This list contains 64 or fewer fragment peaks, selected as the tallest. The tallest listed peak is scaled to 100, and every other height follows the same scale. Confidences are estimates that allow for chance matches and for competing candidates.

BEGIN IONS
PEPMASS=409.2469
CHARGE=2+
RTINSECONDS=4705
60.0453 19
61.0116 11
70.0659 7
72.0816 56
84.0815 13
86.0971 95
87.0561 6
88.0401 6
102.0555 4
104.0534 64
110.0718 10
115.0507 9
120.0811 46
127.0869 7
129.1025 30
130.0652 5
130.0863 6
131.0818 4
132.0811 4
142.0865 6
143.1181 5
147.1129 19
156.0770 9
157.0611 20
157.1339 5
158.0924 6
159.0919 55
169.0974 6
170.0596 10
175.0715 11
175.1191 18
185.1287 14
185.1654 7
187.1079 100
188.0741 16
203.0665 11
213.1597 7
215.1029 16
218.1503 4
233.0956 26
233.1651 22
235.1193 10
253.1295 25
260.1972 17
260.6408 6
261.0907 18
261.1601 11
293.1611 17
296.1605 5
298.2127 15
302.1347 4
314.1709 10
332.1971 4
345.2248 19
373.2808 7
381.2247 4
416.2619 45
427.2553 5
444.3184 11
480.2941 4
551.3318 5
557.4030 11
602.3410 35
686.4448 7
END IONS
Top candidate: MEIAILK (very strong)
Chemical formula: C37H68N8O10S | Theoretical neutral mass: 816.4779 Da | Precursor mass error: +1.6 ppm | Intensity explained: 33% | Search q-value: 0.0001 | Measured neutral mass: 816.479 Da
Fragment assignments: {"imm K-NH3": 84.0815, "imm L/I": 86.0971, "imm E": 102.0555, "imm M": 104.0534, "y1-H2O": 129.1025, "y1-NH3": 130.0863, "y1": 147.1129, "a2": 233.0956, "y2": 260.1972, "b2": 261.0907, "internal-EIA-H2O": 296.1605, "internal-IAI": 298.2127, "internal-EIA": 314.1709, "y3": 373.2808, "internal-EIAI": 427.2553, "y4": 444.3184, "y5": 557.4030, "y6": 686.4448}

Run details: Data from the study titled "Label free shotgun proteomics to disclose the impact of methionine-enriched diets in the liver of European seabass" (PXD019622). The sample originates from Dicentrarchus labrax. The sample: material: liver; time: 85 days of feeding. The protease here was trypsin. Instrument: Q Exactive.